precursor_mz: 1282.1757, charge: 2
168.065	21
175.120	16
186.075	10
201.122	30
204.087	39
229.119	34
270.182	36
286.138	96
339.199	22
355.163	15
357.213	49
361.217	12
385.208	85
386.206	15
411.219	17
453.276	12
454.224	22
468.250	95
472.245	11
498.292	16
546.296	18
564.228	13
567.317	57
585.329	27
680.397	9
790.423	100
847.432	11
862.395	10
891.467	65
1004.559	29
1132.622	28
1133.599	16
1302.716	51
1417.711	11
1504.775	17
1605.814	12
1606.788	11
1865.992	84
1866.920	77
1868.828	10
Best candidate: DIGVISLPYTSN(deam)GLQITPFGQSVR, 98%
Mods: deamidation on N12; Calculated mass: 2562.3330 Da; Share of listed intensity explained: 62%; Cleavages seen: 15 of 23; Source protein: Mucin-6 (MUC6, Q6W4X9); Location: 117-140
Peak identities: y1 (175.120), y3 (361.217), y5 (546.296), y7 (790.423), y8 (891.467), y9 (1004.559), y10 (1132.622), y12 (1302.716), y14 (1504.775), y15 (1605.814), b2 (229.119), b3 (286.138), b4 (385.208), b5 (498.292), b6 (585.329), y4-NH3 (472.245), b6-H2O (567.317), b7-H2O (680.397), a2 (201.122), a4 (357.213), int IGV (270.182), int PYTSN(deam) (564.228)

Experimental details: Sample from Homo sapiens. Recorded for this sample: material: seminal plasma; clinical group: healthy normozoospermic fertile. The enzyme used for digestion was trypsin. Mass spectrometer used: Q Exactive HF.